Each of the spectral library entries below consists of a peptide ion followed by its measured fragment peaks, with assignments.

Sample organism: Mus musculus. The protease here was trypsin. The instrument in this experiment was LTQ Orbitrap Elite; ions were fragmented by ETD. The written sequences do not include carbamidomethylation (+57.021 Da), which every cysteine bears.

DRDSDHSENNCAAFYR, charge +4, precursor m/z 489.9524
159.100,85 [z1]
289.162,89 [c2]
322.164,17 [z2]
372.156,25 [c6^2+]
404.188,36 [c3]
415.670,18 [c7^2+]
469.230,24 [z3]
480.193,22 [c8^2+]
485.249,20 [y3]
537.215,18 [c9^2+]
540.269,60 [z4]
556.290,47 [y4]
594.237,75 [c10^2+]
606.247,74 [c5]
611.306,83 [z5]
627.334,21
633.264,19
674.253,100 [c11^2+]
676.781,49 [z11^2+]
681.335,58
687.764,18
709.770,62 [c12^2+]
726.872,20
727.379,25
734.280,33
734.805,31
735.901,24
745.295,26 [c13^2+]
777.813,27 [z13^2+]
778.305,27
818.824,16 [c14^2+]
819.323,21 [c14^2+ 13C]
830.337,20 [c7]
835.325,61 [z14^2+]
900.351,76 [c15^2+]
949.879,39
1215.508,16
1216.500,17 [z10+H]
1353.555,19 [z11+H]
1670.648,18 [z14+H]
Estimated confidence: 0.99

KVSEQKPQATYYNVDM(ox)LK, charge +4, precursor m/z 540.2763
244.178,21 [z2]
245.198,21 [c2]
287.194,16
332.229,47 [c3]
391.213,24 [z3]
417.260,10
461.272,29 [c4]
471.771,11 [c8^2+]
506.240,17 [z4]
507.294,23 [c9^2+]
557.813,12 [c10^2+]
589.330,76 [c5]
639.347,18 [c11^2+]
745.889,19
781.419,12
785.887,52 [z13^2+]
786.390,61 [z13^2+ 13C]
788.419,20
802.420,48
809.918,11
810.432,29
810.933,100
827.435,12 [c14^2+]
849.920,16 [z14^2+]
850.417,21 [z14^2+ 13C]
882.413,13 [z7]
884.946,16 [c15^2+]
885.446,23 [c15^2+ 13C]
893.444,13
914.439,27 [z15^2+]
957.957,17 [z16^2+]
958.461,36 [c16^2+]
1015.007,12 [c17^2+]
1015.505,19 [c17^2+ 13C]
1049.541,13
1146.525,15 [z9]
1571.773,19 [z13+H]
1604.844,15
1621.867,17
1829.850,11
Estimated confidence: 0.99

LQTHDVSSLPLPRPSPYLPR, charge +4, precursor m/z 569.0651
159.100,49 [z1]
173.455,24
259.175,16 [c2]
360.225,47 [c3]
369.236,22 [z3]
485.274,26 [z8^2+]
497.283,100 [c4]
590.344,20 [z10^2+]
646.876,42
651.347,18
695.411,47 [z12^2+]
703.420,24
711.378,23 [c6]
716.385,48 [z6]
779.936,50 [c14^2+]
782.435,24 [z14^2+]
782.928,32
798.408,34 [c7]
885.442,43 [c8]
889.488,62 [z16^2+]
889.990,80 [z16^2+ 13C]
928.987,18
953.519,18 [c17^2+]
954.511,20
958.017,46 [z17^2+]
970.546,18 [z8+H]
1057.562,18
1058.567,34
1059.080,65
1095.578,21 [c10]
1107.090,19
1108.102,43
1305.700,24 [c12]
1306.722,17
1390.817,22 [z12+H]
1391.843,17
1559.881,15
1778.987,18 [z16+H]
1779.970,28
1917.055,18
Estimated confidence: 0.99